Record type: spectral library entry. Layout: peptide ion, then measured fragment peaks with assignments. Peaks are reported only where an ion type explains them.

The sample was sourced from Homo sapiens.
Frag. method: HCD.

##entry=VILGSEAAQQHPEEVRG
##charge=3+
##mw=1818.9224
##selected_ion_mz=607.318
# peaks
101.071 4 [imm(Q)]
102.055 5 [imm(E)]
110.072 5 [imm(H)]
115.087 3 [int AA-28]
143.081 3 [int AA]
143.118 6 [int LG-28]
145.061 2 [int GS]
171.113 6 [int LG]
185.165 100 [a2]
199.108 2 [int PE-28]
199.181 5 [int IL-28]
201.087 2 [int EA]
213.160 52 [b2]
217.082 5 [int SE]
227.103 3 [int PE]
227.175 3 [int IL]
240.134 3 [int LGS-18]
256.092 4 [int GSE-18]
258.145 4 [int LGS]
274.102 3 [int GSE]
288.117 3 [int SEA]
326.244 3 [b3]
345.140 4 [int GSEA]
412.207 2 [y7^2]
531.754 4 [y9-17^2]
540.269 5 [y9^2]
575.785 12 [y10^2]
611.304 20 [y11^2]
666.818 3 [y12-18^2]
675.824 9 [y12^2]
719.340 14 [y13^2]
738.839 4 [y14-18^2]
739.345 9 [y14-17^2]
747.851 48 [y14^2]
795.385 6 [y15-18^2]
795.885 8 [y15-17^2]
804.393 56 [y15^2]
823.407 26 [y7]
860.933 2 [y16^2]
934.445 4 [y8-17]
951.464 16 [y8]
1079.525 9 [y9]
1150.561 9 [y10]
Probability correct: 0.99

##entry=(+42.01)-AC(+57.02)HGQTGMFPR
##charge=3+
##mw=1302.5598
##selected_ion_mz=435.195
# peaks
110.072 6 [imm(H)]
120.081 30 [imm(F)]
136.590 1 [y2^2]
141.066 3 [int TG-18]
159.077 2 [int TG]
161.075 4 [int GM-28]
175.120 21 [y1]
189.070 2 [int GM]
210.125 9 [y3^2]
255.146 11 [y2-17]
272.173 63 [y2]
275.645 3 [y4^2]
323.146 1 [int HGQ]
340.137 5 [b6-18^2]
340.631 3 [b6-17^2]
349.140 3 [b6^2]
368.648 10 [b7-18^2]
377.652 3 [b7^2]
383.151 4 [a3]
402.216 3 [y3-17]
411.147 3 [b3]
419.242 100 [y3]
429.187 3 [parent-18^3]
429.524 4 [parent-17^3]
450.156 3 [b4-18]
468.167 7 [b4]
506.744 3 [y9-18^2]
515.745 3 [y9^2]
550.283 52 [y4]
596.228 15 [b5]
607.304 48 [y5]
679.266 3 [b6-18]
697.274 5 [b6]
708.351 13 [y6]
736.289 8 [b7-18]
754.295 19 [b7]
867.329 3 [b8-18]
868.312 5 [b8-17]
876.408 2 [y8-17]
885.339 8 [b8]
893.433 8 [y8]
Probability correct: 0.99

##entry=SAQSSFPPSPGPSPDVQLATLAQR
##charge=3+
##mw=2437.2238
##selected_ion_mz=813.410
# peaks
120.081 3 [imm(F)]
175.118 4 [y1]
185.092 3 [int PS]
216.096 2 [int QS]
282.144 2 [int PPS]
287.134 4 [b3]
303.177 3 [y2]
374.167 3 [b4]
374.214 10 [y3]
377.729 2 [y7-18^2]
436.218 4 [int PPSPG]
440.212 3 [int PDVQ]
443.183 3 [b5-18]
487.296 4 [y4]
588.347 15 [y5]
590.254 18 [b6-18]
608.268 4 [b6]
659.378 31 [y6]
772.464 18 [y7]
775.418 40 [y15^2]
871.384 3 [b9-18]
889.391 4 [b9]
900.523 16 [y8]
906.975 9 [y18-18^2]
915.986 100 [y18^2]
999.594 5 [y9]
1211.660 10 [y11]
Probability correct: 0.99

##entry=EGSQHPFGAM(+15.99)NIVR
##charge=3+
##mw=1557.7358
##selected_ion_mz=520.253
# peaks
110.072 6 [imm(H)]
120.081 5 [imm(F)]
169.062 6 [b2-18]
175.120 24 [y1]
235.120 4 [int HP]
256.094 4 [b3-18]
262.086 5 [int M(+15.99)N]
273.120 4 [int GSQ]
274.188 60 [y2]
292.680 9 [y5-64^2]
316.165 8 [y5-17^2]
324.679 22 [y5^2]
328.199 5 [y6-64^2]
360.199 5 [y6^2]
383.171 4 [b7-18^2]
387.273 24 [y3]
411.679 16 [b8-18^2]
447.199 12 [b9-18^2]
478.771 3 [y9-64^2]
484.290 7 [y4-17]
501.316 100 [y4]
510.770 18 [y9^2]
514.246 4 [parent-18^3]
577.742 4 [b11-18^2]
579.302 8 [y10^2]
584.353 11 [y5-64]
631.324 11 [y5-17]
634.286 5 [b12-18^2]
648.351 36 [y5]
686.846 8 [y12^2]
712.414 5 [y7-64]
715.354 11 [y13^2]
719.388 5 [y6]
765.333 15 [b7-18]
776.411 17 [y7]
822.354 55 [b8-18]
893.392 62 [b9-18]
911.404 4 [b9]
1020.529 5 [y9]
1040.422 7 [b10-18]
1154.472 8 [b11-18]
Probability correct: 0.99

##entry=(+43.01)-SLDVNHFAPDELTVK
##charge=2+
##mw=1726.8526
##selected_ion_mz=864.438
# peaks
120.081 10 [imm(F)]
129.103 60 [y1-18]
130.087 52 [y1-17]
131.046 21 [b1]
147.113 100 [y1]
173.129 30 [int TV-28]
197.129 12 [int LT-18]
201.124 32 [int TV]
213.087 21 [int PD]
215.139 9 [int LT]
224.116 14 [int NH-28]
226.118 26 [b2-18]
228.172 10 [y2-18]
229.119 16 [int LD]
244.130 14 [b2]
246.182 59 [y2]
252.110 26 [int NH]
285.135 15 [int HF]
329.147 7 [int DVN]
342.130 53 [int PDE]
347.229 55 [y3]
351.178 9 [int VNH]
356.171 9 [int HFA]
359.156 84 [b3]
399.180 12 [int NHF]
430.232 7 [a4]
455.212 21 [b8-18^2]
458.225 24 [b4]
460.314 23 [y4]
470.214 15 [int NHFA]
556.263 12 [int PDELT]
578.807 19 [y10^2]
589.356 32 [y5]
681.333 24 [a6]
692.302 16 [b6-17]
709.329 41 [b6]
801.438 68 [y7]
839.372 20 [b7-17]
855.923 11 [parent-17^2]
856.401 38 [b7]
872.472 63 [y8]
910.410 27 [b8-17]
927.433 70 [b8]
1007.459 8 [b9-17]
1019.541 51 [y9]
1122.490 8 [b10-17]
1139.509 16 [b10]
1156.604 22 [y10]
1251.540 12 [b11-17]
1268.557 25 [b11]
1270.643 18 [y11]
1381.637 7 [b12]
1464.687 9 [b13-18]
1465.668 12 [b13-17]
Probability correct: 0.90